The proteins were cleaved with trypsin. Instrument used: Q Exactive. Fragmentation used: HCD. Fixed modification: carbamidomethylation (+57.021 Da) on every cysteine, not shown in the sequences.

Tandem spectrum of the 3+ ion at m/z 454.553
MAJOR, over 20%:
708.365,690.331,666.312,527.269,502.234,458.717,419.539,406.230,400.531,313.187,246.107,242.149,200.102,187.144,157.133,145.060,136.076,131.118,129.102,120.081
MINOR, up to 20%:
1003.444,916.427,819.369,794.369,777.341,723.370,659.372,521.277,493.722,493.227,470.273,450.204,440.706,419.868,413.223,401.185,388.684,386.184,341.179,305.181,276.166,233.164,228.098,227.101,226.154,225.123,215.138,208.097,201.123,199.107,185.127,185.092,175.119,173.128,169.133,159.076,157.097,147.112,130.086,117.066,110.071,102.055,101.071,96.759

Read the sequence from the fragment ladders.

Precursor neutral mass is 1360.637 Da (m/z 454.553, charge state 3+).

y-ion series, C-terminus onward, starting at 19.018 (water plus a proton):
y1 175.119: +156.101 = R
y2 276.166: +101.047 = T
y3 413.223: +137.057 = H
y4 527.269: +114.046 = N
y5 690.331: +163.062 = Y
y6 819.369: +129.038 = E
y7 916.427: +97.058 = P
Between the last y ion and the whole peptide (MH+): 445.22 = an open gap

Start at 1.007 (a proton) and follow the b series from the N-terminus:
b2 145.060: +144.053 = a gap that fits G + S (order open)
b3 246.107: +101.047 = T

Between the cleavages of b 246.107 and y 916.427, by the precursor mass: 200.12 = a gap that fits L/I + S, or T + V (order open)

So far the sequence reads [gap 144.053]T[gap 200.12]PEYNHTR, with masses in place of the unread parts.

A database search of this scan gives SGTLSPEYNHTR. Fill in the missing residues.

The gap of 144.053 is SG, calculated 144.053.
The gap of 200.12 is LS, calculated 200.116.
Whole peptide: calculated 1360.637 Da, measured 1360.637.

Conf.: confident, 99%
What each peak is:
| m/z | ion |
|---|---|
| 175.119 | y1 +R |
| 276.166 | y2 +T |
| 413.223 | y3 +H |
| 527.269 | y4 +N |
| 690.331 | y5 +Y |
| 819.369 | y6 +E |
| 916.427 | y7 +P |
| 458.717 | y7^2 |
| 502.234 | y8^2 +S |
| 145.060 | b2 +SG |
| 246.107 | b3 +T |
| 401.185 | y6-H2O^2 |
| 450.204 | y7-NH3^2 |
| 493.227 | y8-H2O^2 |
| 493.722 | y8-NH3^2 |
| 228.098 | b3-H2O |
| 341.179 | b4-H2O |
| 117.066 | a2 |
| 102.055 | E immonium |
| 110.071 | H immonium |
| 136.076 | Y immonium |
Probable second peptide in the scan: IQMETGTK (2+), giving y1 147.112, b2 242.149, y3 305.181, y4 406.230, y6 666.312, y7 794.369